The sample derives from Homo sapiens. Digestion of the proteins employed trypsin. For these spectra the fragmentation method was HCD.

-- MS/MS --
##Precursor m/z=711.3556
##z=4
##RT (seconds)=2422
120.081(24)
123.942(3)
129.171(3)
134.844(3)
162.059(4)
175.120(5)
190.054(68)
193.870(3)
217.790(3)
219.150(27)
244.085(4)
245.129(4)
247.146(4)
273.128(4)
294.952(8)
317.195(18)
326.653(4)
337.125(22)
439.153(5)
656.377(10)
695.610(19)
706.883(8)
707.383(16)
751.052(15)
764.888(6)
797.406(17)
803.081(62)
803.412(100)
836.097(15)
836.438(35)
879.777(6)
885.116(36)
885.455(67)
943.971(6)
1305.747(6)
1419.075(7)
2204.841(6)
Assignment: (ac)-M(ox)FVGVARHSGSQDEVSRGVEPLEAAR
Probability correct: 0.90
Modified residues: acetylation on the N-terminus and oxidation on M1
Chemical formula: C119H192N38O41S
Mass error: +3.7 ppm
Bond coverage: 9 of 25
Source protein: Solute carrier organic anion transporter family member 6A1 (SLCO6A1, Q86UG4)
Location: 1-26
Observed mass: 2841.393 Da
Fragment matches: 175.12 y_1; 317.20 y_3; 656.38 y_6; 706.88 y_13++; 943.97 y_18++; 751.05 y_21+++; 803.08 y_23+++; 836.10 y_24+++; 885.12 y_25+++; 190.05 b_1; 337.13 b_2; 162.06 a_1; 219.15 int. FV-CO; 247.15 int. FV; 120.08 imm F; 803.41 y_23+++ iso1; 836.44 y_24+++ iso1; 885.46 y_25+++ iso1